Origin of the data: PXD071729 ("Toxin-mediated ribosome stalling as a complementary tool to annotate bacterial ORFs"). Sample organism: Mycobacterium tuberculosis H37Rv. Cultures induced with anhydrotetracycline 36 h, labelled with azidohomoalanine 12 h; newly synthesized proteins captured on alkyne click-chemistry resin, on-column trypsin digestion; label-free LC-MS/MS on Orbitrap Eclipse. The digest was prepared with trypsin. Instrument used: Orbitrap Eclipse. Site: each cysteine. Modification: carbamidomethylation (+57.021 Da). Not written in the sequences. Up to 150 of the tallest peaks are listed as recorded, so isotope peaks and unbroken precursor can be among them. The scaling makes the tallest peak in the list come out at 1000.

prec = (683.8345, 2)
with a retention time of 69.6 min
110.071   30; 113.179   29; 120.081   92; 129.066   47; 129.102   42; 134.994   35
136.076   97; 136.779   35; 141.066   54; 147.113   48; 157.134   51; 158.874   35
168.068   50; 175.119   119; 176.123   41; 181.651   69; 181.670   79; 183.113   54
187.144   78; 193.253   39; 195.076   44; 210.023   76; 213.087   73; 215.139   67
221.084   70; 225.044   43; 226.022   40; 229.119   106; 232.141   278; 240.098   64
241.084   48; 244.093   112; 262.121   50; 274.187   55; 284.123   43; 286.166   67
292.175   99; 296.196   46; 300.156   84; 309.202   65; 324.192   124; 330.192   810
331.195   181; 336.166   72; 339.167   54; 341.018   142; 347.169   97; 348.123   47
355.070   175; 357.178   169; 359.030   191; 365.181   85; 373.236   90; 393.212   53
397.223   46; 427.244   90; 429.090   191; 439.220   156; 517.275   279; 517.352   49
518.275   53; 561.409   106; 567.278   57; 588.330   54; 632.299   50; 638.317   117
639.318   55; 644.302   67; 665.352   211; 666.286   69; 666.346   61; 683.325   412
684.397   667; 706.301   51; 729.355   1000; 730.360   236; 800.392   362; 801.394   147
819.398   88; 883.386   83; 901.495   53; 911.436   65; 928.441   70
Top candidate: [-17.0265]-QVLDQAPDAVDGR (very strong)
PTMs: cyclisation to pyroglutamate on the N-terminus; Formula: C57H91N17O22; Error: +1.5 ppm; Backbone bonds with an ion: 9 of 12; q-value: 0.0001; Protein match: Glutamyl-tRNA(Gln) amidotransferase subunit C (gatC, P9WN59); Taxon: Mycobacterium tuberculosis; Residues whose order the peaks leave open: Q1-L3, A9-V10
Matched peaks:
mz,ion
175.119,y1 +R
232.141,y2 +G
347.169,y3 +D
517.275,y5 +AV
632.299,y6 +D
729.355,y7 +P
365.181,y7++
800.392,y8 +A
324.192,b3 +[-17.0265]-QVL
439.220,b4 +D
567.278,b5 +Q
638.317,b6 +A
183.113,a2
296.196,a3
284.123,int. APD
357.178,int. LDQ
518.275,y5 iso1
639.318,b6 iso1
730.360,y7 iso1
801.394,y8 iso1